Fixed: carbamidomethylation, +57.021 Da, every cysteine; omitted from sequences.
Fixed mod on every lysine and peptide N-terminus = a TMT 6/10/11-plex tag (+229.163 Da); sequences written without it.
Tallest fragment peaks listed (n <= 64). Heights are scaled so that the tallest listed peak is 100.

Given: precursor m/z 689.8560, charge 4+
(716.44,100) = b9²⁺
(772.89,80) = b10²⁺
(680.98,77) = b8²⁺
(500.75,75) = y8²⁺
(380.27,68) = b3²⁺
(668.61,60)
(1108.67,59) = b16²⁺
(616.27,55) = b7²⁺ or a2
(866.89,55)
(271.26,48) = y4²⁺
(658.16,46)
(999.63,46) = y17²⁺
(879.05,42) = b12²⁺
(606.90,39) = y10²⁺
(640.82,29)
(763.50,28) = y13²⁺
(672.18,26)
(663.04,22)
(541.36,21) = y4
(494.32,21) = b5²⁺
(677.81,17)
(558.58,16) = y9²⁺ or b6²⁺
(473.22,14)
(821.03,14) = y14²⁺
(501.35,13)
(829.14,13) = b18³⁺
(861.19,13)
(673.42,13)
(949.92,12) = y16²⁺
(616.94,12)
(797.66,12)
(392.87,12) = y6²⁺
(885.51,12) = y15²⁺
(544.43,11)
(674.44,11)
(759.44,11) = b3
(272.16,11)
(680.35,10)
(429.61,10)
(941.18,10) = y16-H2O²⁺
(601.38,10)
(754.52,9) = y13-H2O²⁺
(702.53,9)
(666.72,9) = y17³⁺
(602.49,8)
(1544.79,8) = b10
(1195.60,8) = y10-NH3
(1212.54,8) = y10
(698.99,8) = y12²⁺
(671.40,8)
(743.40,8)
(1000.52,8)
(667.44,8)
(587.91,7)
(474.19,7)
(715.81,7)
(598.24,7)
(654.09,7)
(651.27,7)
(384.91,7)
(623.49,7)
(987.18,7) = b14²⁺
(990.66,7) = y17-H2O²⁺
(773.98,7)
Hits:
- KGDVEEDEAIPDSEQDIRPR (0.99)
Modified residues: only the fixed ones
Chemical formula: C110[13C]8H192N30[15N]2O43
Precursor mass error: -2.9 ppm
Intensity explained: 65%
Backbone bonds with an ion: 12 of 19
Source protein: Transportin-1 (Tnpo1, F1LQP9)
Position in protein: 305-324

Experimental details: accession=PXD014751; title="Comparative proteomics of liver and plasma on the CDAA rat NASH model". The sample was prepared from Rattus norvegicus. Recorded for this sample: strain: Han Wistar (RjHan:WI); time: 12 weeks on diet; diet: CDAA and CSAA animals mixed in one TMT plex. Proteolysis: trypsin. Instrument: Orbitrap Fusion Lumos, CID. The fragment scans are low resolution (about ±0.5 m/z).